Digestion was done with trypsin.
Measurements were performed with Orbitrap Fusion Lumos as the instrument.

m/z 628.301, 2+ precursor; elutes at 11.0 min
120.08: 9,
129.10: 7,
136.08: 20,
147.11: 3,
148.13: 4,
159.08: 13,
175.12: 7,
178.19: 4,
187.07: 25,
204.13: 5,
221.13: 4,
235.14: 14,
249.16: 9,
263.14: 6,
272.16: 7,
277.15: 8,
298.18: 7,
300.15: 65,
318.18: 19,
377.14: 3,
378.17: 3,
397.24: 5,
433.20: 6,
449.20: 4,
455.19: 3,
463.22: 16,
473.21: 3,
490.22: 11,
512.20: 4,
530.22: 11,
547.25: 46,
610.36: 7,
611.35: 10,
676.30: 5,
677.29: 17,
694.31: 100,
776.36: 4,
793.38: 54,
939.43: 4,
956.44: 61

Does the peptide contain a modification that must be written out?
No modification to report.

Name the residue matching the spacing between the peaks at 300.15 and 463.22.
With a residue mass of 163.06, tyrosine (Y) matches the gap of 163.07.

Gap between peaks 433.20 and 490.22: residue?
The difference is 57.02, which corresponds to glycine (G), residue mass 57.02.

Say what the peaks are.
147.11: y1; 204.13: y2; 318.18: y3; 433.20: y4; 490.22: y5; 547.25: y6; 694.31: y7; 793.38: y8; 956.44: y9; 187.07: b2; 300.15: b3; 463.22: b4; 129.10: y1-H2O; 530.22: y6-NH3; 676.30: y7-H2O; 677.29: y7-NH3; 776.36: y8-NH3; 159.08: a2; 272.16: a3; 235.14: int YV-CO; 249.16: int IY-CO; 263.14: int YV; 277.15: int IY; 377.14: int FGGD; 120.08: imm. F; 136.08: imm. Y

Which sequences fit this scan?
DAIYVFGGDNGK (prob. 99%)

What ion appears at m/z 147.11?
The ion y1 gives the peak at m/z 147.11; it corresponds to the last residue (K), charge 1+.

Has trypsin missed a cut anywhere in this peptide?
The peptide contains none.